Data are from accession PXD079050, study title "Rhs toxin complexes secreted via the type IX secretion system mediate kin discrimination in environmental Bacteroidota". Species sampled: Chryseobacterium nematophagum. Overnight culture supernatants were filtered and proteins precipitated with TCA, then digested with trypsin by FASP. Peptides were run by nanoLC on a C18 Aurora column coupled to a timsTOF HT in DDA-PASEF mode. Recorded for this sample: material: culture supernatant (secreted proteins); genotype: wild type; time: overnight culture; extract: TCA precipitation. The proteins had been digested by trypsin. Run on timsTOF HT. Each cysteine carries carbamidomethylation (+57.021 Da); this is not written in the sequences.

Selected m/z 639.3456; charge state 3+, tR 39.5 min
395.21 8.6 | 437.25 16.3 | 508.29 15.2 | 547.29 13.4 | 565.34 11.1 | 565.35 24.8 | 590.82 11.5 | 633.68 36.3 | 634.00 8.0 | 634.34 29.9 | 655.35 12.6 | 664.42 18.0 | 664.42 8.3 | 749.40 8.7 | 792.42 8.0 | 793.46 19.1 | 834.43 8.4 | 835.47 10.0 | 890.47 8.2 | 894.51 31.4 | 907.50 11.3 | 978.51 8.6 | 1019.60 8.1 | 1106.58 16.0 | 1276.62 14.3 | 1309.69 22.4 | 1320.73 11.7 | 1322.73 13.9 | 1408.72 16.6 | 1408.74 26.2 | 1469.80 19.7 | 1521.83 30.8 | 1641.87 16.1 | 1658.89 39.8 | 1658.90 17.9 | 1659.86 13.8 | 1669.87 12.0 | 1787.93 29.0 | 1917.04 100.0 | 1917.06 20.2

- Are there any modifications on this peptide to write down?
  No modification to report.

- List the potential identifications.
  KEHLVEATNTEVKVYR
Chance of being right: 0.99

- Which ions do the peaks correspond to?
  [(437.25, "y3"), (565.35, "y4"), (664.42, "y5"), (793.46, "y6"), (894.51, "y7"), (590.82, "y10^2"), (1309.69, "y11"), (655.35, "y11^2"), (1408.74, "y12"), (1521.83, "y13"), (1658.89, "y14"), (1787.93, "y15"), (395.21, "b3"), (508.29, "b4"), (1641.87, "y14-NH3"), (890.47, "b8-H2O"), (633.68, "prec-NH3^3")]